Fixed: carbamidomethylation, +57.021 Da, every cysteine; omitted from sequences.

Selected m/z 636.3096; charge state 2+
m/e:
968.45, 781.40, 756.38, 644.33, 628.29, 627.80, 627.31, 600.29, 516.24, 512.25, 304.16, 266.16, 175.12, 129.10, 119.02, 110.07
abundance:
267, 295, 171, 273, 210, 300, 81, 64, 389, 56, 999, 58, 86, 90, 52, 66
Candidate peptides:
#1 FTNQHKPDER	99%
Formula: C54H82N18O18 | Mass error: -0.6 ppm | Share of listed intensity explained: 86% | Protein match: EF-hand domain-containing protein (100113589, A0A7M7IVH3) | Protein positions: 59-68 | Organism: Nasonia vitripennis | Order not shown by the fragments: F1-T2, N3-Q4, P7-D8
Fragment ions:
* 110.07 = imm. H
* 175.12 = y1
* 266.16 = internal HK
* 304.16 = y2
* 512.25 = y8^2
* 516.24 = y4
* 627.80 = p-NH3^2
* 644.33 = y5
* 756.38 = b6
* 781.40 = y6
* 968.45 = b8

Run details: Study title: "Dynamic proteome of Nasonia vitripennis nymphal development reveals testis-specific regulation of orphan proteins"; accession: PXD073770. The sample was sourced from Nasonia vitripennis. Proteolysis was carried out with trypsin. Data acquired on Q Exactive HF.